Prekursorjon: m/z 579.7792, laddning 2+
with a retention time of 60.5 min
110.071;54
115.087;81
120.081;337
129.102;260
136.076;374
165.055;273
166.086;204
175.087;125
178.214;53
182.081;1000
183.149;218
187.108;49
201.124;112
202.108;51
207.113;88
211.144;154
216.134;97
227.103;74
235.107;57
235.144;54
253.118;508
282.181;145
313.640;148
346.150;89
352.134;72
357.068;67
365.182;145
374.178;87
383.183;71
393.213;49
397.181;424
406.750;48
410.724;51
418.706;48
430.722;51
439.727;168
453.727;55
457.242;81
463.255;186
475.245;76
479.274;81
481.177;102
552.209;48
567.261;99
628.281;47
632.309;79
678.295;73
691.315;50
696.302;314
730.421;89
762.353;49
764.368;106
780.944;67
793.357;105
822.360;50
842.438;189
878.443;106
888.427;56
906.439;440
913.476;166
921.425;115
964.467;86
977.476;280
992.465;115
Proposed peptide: SKM(ox)GFEPLAY [high]
PTMs: oxidation on M3; Formula: C53H79N11O16S; Calculated monoisotopic mass: 1157.5427 Da; Error: +1.0 ppm; Bonds covered: 6 of 9; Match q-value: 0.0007; Neutral mass: 1157.544 Da
Fragment annotation: 182.081 = y1; 253.118 = y2; 906.439 = b8; 397.181 = b7(2+); 136.076 = immonium Y; 120.081 = immonium F; 696.302 = b6; 977.476 = b9; 183.149 = int PL-CO; 842.438 = b8-CH4SO; 463.255 = y4; 913.476 = b9-CH4SO; 211.144 = int PL; 282.181 = int PLA; 878.443 = a8; 793.357 = b7; 481.177 = int M(ox)GFE; 567.261 = b5; 216.134 = b2; 227.103 = int EP; 678.295 = b6-H2O; 352.134 = int M(ox)GF; 235.107 = y2-H2O; 888.427 = b8-H2O; 453.727 = b8(2+)

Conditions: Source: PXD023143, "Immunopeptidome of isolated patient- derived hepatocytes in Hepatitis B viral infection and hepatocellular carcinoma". Species of origin: Homo sapiens. Recorded for this sample: extract: HLA-I bound peptides (immunoprecipitation). No digest: the peptides were measured without adding a protease. The fragmentation method was HCD, and the measurements were made on Orbitrap Fusion Lumos.